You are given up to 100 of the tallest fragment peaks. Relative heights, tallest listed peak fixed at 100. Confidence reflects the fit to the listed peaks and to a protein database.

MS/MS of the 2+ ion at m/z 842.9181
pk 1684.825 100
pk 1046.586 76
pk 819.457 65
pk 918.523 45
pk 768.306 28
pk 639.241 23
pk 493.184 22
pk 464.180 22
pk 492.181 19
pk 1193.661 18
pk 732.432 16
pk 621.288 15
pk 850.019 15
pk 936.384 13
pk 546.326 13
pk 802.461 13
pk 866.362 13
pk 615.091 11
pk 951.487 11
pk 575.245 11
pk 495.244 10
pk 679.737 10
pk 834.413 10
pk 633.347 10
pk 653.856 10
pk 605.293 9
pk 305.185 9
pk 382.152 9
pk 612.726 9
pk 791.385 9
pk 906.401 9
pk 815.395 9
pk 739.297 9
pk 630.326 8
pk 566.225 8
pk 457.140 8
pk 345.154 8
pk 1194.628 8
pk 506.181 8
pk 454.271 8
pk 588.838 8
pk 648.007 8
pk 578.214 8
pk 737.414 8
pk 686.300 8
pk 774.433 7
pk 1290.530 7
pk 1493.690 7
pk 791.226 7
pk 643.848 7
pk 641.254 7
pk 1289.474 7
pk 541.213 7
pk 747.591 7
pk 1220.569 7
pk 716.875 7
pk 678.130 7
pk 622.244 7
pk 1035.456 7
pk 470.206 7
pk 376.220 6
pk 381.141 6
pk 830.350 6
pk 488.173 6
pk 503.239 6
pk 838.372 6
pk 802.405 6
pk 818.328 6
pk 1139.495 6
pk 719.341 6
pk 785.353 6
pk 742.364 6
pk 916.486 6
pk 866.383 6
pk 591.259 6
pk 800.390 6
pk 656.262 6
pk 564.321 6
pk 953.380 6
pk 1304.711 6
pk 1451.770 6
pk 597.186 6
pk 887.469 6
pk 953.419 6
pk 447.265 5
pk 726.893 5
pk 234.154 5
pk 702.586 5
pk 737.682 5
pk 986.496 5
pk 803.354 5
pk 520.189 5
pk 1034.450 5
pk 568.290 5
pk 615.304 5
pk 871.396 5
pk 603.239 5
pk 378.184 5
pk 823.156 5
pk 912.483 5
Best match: SM[Oxidation]EQFQVSVSVAAASK (confidence 99%)
Calculated mass: 1683.8138 Da
Mass error: +4.7 ppm
Bond coverage: 9 of 15
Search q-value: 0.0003
Precursor neutral mass: 1683.822 Da
Fragment assignments: 305.185 [y3]; 376.220 [y4]; 464.180 [a4]; 492.181 [b4]; 546.326 [y6]; 575.245 [b5-CH4SO]; 633.347 [y7]; 639.241 [b5]; 716.875 [y14-H2O++]; 732.432 [y8]; 819.457 [y9]; 834.413 [precursor-NH3++]; 838.372 [a7]; 866.362 [b7]; 918.523 [y10]; 936.384 [b8-NH3]; 953.419 [b8]; 1034.450 [b9-H2O]; 1035.456 [b9-NH3]; 1046.586 [y11]; 1139.495 [b10]; 1193.661 [y12]; 1220.569 [b11-H2O]; 1684.825 [precursor]

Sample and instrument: The digest was prepared with trypsin.